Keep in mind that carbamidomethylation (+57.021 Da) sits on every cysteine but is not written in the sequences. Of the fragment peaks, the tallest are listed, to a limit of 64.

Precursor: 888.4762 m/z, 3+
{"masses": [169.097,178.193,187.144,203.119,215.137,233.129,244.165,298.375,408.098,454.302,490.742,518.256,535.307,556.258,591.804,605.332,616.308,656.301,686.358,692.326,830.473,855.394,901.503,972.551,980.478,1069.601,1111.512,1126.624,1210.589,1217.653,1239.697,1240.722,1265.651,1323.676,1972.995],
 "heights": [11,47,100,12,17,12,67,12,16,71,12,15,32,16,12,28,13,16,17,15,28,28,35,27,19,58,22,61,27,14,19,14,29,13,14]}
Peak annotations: 244.17: y2 +PK, 454.30: y4 +PL, 830.47: y7 +YNV, 901.50: y8 +A, 972.55: y9 +A, 1069.60: y10 +P, 535.31: y10^2, 1126.62: y11 +G, 1239.70: y12 +L, 215.14: b2 +TI, 187.14: a2, 169.10: int. PA, 616.31: int. PAAYNV
Sequences that fit:
  TIPYSDKLFEMVLGPAAYNVPLPK (high)
Mods: none
Molecular formula: C126H195N27O34S
Cleavages seen: 9 of 23
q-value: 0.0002
Source protein: MICOS complex subunit MIC60 (IMMT, Q16891)
Location: 78-101
Measured neutral mass: 2662.407 Da
Stretches of unproven order: T1-I2, P3-V12, Y18-V20, P21-L22, P23-K24

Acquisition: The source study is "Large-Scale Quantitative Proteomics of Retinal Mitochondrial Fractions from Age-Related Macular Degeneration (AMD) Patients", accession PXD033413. This one is from Homo sapiens. Conditions of this sample: material: retinal pigment epithelium, organelle-enriched fraction; clinical group: no AMD (Minnesota Grading System stage 1). The digest was prepared with trypsin. Acquisition was done on Orbitrap Fusion Lumos.